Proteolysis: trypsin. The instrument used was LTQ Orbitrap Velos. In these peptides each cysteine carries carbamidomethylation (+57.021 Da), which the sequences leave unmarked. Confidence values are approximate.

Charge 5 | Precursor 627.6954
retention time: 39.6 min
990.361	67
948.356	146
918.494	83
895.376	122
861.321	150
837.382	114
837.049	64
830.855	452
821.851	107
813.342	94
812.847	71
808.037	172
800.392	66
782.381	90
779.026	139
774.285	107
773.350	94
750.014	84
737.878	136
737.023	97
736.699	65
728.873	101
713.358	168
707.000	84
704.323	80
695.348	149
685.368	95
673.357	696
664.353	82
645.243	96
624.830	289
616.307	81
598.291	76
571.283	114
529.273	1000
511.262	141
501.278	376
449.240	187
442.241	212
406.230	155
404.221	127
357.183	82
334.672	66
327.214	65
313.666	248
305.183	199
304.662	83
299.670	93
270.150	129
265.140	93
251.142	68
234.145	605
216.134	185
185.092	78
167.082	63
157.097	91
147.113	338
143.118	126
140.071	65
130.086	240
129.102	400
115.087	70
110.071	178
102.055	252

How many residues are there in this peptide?
Residues: 29.

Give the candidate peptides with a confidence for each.
GLRDSPSSSEDREEDEPSSRPVTSQTASK (firm, 99%)

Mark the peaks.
{"b5": 529.273, "y13++": 673.357, "y2": 234.145, "b15++": 830.855, "y1-H2O": 129.102, "a5": 501.278, "y1": 147.113, "y12++": 624.830, "E immonium": 102.055, "b6++": 313.666, "y1-NH3": 130.086, "b4": 442.241, "y3": 305.183, "y13+++": 449.240, "y2-H2O": 216.134, "y22+++": 808.037, "b7": 713.358, "y4": 406.230, "b7-H2O": 695.348, "b5-H2O": 511.262, "y21+++": 779.026, "y14++": 737.878, "a2": 143.118, "b16++": 895.376, "y23+++ M+1": 837.382, "b15-H2O++": 821.851, "y14-H2O++": 728.873, "b14++": 773.350, "b5++": 265.140, "int(SP-CO)": 157.097, "b8-H2O": 782.381, "y19+++": 707.000, "y20+++": 750.014, "y9": 918.494, "b6-H2O++": 304.662, "b7++": 357.183, "y13-H2O++": 664.353, "int(SP)": 185.092, "b8": 800.392, "b3": 327.214, "y23+++": 837.049, "int(SP-H2O)": 167.082}

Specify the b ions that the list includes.
b3, b4, b5, b6, b7, b8, b14, b15 and b16.

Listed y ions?
y1, y2, y3, y4, y9, y12, y13, y14, y19, y20, y21, y22 and y23.

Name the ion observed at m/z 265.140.
The peak at m/z 265.140 is the ion b5++, which here means the first 5 residues (GLRDS), charge 2+.